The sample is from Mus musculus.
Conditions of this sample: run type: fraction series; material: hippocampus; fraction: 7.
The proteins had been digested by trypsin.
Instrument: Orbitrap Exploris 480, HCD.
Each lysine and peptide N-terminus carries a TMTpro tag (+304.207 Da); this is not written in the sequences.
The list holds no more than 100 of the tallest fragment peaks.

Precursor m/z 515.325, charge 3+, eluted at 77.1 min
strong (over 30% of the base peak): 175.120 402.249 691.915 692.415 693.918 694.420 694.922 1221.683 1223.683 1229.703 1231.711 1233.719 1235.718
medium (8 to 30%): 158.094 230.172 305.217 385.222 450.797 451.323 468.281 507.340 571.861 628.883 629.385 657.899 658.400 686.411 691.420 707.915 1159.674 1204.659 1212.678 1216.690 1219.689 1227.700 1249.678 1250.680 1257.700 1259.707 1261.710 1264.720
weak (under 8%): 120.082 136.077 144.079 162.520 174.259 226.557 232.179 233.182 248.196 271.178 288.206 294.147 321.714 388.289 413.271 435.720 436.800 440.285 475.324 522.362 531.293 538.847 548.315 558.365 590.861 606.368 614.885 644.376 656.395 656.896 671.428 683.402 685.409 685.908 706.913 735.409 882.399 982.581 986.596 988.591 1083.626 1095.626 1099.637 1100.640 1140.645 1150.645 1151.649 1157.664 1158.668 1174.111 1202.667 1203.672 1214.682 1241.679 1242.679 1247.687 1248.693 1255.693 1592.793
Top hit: YKIENIR 0.99
Elemental formula: C58[13C]14H120N14[15N]4O18
Calculated mass: 1542.9379 Da
Bonds covered: 6 of 6
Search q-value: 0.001
Protein: Ubiquitin carboxyl-terminal hydrolase isozyme L5 (Uchl5, Q9WUP7)
Species: Mus musculus
Neutral mass: 1542.953 Da
Labelled peaks:
- immonium Y, 136.077
- y1-NH3, 158.094
- y1, 175.120
- y2-NH3, 271.178
- y2, 288.206
- cleaved tag, 305.217
- y3-NH3, 385.222
- y3, 402.249
- a1, 440.285
- b2 2+, 450.797
- b1, 468.281
- b3 2+, 507.340
- y4, 531.293
- y6 2+, 538.847
- b4 2+, 571.861
- b5 2+, 628.883
- b5 2+ isotope, 629.385
- y5, 644.376